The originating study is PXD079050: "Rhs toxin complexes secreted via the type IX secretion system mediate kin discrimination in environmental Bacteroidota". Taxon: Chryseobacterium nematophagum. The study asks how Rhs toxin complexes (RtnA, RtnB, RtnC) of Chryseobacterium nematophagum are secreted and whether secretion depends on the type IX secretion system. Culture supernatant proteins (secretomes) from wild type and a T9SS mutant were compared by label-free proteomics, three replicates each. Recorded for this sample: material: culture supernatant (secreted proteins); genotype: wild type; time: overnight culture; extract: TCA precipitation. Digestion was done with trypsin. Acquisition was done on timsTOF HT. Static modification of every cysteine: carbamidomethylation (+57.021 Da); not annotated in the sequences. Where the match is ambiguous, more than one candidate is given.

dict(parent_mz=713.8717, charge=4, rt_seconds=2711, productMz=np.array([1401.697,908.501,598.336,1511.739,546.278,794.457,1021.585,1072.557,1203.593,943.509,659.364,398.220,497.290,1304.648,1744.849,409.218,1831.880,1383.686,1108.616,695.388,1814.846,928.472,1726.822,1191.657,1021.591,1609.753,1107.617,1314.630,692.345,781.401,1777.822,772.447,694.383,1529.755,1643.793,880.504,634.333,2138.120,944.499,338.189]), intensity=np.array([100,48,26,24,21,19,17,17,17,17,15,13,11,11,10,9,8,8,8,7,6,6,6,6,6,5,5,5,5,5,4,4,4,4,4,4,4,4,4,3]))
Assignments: 398.220 = b3, 409.218 = y3, 497.290 = b4, 546.278 = y4, 598.336 = b5, 659.364 = y5, 692.345 = y12-H2O^2, 695.388 = b6, 772.447 = y6, 794.457 = b7, 880.504 = a8, 908.501 = b8, 943.509 = y8, 1021.585 = b9, 1072.557 = y9, 1108.616 = b10, 1191.657 = b11-H2O, 1203.593 = y10, 1304.648 = y11, 1383.686 = y12-H2O, 1401.697 = y12, 1511.739 = y13-H2O, 1529.755 = y13, 1643.793 = y14, 1726.822 = y15-H2O, 1744.849 = y15, 1814.846 = y16-NH3, 1831.880 = y16
Putative peptide: FIHVTPVNLSTNQPTMQ(deam)GNIIHAYR (likely, 70%); FIHVTPVNLSTNQPTMQGN(deam)IIHAYR (unlikely, 30%)
From protein: T9SS C-terminal target domain-containing protein (D1632_03715, A0A3M7LG42) | Protein positions: 67-91 | Protein's organism: Chryseobacterium nematophagum | Neutral mass: 2851.458 Da